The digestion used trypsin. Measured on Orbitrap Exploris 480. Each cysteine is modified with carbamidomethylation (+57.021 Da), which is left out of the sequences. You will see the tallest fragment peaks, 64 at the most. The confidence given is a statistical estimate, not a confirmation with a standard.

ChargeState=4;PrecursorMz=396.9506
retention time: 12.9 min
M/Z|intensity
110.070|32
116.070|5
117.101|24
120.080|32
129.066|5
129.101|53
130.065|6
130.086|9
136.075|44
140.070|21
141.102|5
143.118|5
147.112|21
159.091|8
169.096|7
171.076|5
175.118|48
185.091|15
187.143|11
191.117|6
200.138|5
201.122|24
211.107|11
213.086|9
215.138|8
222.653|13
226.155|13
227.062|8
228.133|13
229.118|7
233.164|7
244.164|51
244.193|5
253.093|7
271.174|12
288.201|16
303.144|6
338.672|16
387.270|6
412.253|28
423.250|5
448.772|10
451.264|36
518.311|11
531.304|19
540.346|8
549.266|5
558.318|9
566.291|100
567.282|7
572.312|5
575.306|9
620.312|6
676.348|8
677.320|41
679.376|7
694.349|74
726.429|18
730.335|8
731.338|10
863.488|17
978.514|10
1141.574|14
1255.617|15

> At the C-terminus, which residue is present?
K = lysine.

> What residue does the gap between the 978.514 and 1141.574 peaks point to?
Spacing 163.060 -> tyrosine (Y), residue mass 163.063.

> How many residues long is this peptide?
The peptide has 13 residues.

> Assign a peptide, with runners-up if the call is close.
VETNYDHWKPAPK (confidence 99%)

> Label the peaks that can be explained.
110.070 (immonium H), 129.101 (y1-H2O), 130.086 (y1-NH3), 136.075 (immonium Y), 147.112 (y1), 159.091 (immonium W), 201.122 (a2), 211.107 (b2-H2O), 226.155 (y2-H2O), 229.118 (b2), 244.164 (y2), 412.253 (y4), 540.346 (y5), 726.429 (y6), 863.488 (y7), 978.514 (y8), 1141.574 (y9), 1255.617 (y10)

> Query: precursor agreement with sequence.
Calculated m/z: 396.9506; error: 0.0 ppm.